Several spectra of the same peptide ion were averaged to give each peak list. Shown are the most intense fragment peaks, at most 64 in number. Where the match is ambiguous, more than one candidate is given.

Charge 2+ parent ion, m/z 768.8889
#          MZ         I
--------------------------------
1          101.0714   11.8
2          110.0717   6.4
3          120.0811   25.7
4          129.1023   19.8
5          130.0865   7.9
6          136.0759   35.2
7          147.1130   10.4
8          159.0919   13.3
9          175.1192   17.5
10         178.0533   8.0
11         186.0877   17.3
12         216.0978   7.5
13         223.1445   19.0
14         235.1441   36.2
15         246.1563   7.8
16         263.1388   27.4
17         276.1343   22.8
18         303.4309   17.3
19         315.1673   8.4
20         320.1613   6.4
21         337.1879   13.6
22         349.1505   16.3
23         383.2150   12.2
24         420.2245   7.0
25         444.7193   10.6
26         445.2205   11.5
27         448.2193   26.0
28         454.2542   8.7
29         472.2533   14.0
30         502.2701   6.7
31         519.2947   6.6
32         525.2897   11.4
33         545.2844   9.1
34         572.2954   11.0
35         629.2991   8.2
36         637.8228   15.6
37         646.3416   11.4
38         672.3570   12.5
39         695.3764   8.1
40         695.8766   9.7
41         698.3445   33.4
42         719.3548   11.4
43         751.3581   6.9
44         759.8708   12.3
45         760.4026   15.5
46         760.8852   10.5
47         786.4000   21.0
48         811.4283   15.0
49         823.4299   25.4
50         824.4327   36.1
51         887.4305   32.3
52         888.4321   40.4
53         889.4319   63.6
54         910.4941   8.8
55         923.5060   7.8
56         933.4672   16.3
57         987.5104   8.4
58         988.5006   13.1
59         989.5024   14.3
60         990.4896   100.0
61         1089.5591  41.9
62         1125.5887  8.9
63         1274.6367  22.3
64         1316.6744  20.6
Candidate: VYGQVGFNFAAHAR (high)
PTMs: none
Formula: C71H101N21O18
Calculated mass: 1535.7633 Da
Explained intensity: 46%
Bond coverage: 13 of 13
Order not fixed by the main ion series: none
Marked peaks:
imm(Q) 101.0714
imm(H) 110.0717
imm(F) 120.0811
imm(Y) 136.0759
y1 175.1192
int GQ 186.0877
a2 235.1441
y2 246.1563
b2 263.1388
b3 320.1613
int YGQ 349.1505
y3 383.2150
a4 420.2245
b4 448.2193
y4 454.2542
y5 525.2897
y10^2 545.2844
y12^2 637.8228
y6 672.3570
y13^2 719.3548
y7 786.4000
y8 933.4672
y9 990.4896
y10 1089.5591
y12 1274.6367

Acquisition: Sample from Escherichia coli. Acquired with HCD fragmentation.